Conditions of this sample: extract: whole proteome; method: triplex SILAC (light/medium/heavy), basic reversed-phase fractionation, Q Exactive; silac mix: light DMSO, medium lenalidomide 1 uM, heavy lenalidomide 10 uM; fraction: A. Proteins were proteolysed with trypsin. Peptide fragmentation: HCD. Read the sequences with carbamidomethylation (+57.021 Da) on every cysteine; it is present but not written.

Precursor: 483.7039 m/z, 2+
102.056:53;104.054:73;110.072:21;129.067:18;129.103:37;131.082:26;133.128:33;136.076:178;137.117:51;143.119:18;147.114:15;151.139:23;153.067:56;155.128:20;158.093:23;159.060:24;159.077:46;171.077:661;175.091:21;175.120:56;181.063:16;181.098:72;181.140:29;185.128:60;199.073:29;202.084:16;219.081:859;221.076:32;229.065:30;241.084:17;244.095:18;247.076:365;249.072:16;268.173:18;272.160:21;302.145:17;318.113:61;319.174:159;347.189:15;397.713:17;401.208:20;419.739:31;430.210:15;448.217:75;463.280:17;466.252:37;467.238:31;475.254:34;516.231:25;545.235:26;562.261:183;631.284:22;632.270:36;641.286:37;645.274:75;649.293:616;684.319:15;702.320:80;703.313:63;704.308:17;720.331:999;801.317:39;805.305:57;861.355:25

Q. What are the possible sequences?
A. DMASNEGSR, probability 99%

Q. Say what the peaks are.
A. 175.120 y1; 319.174 y3; 448.217 y4; 562.261 y5; 649.293 y6; 720.331 y7; 247.076 b2; 318.113 b3; 158.093 y1-NH3; 302.145 y3-NH3; 430.210 y4-H2O; 545.235 y5-NH3; 631.284 y6-H2O; 632.270 y6-NH3; 702.320 y7-H2O; 229.065 b2-H2O; 219.081 a2; 131.082 int. AS-CO; 159.077 int. AS; 202.084 int. SN; 244.095 int. NE; 102.056 imm. E; 104.054 imm. M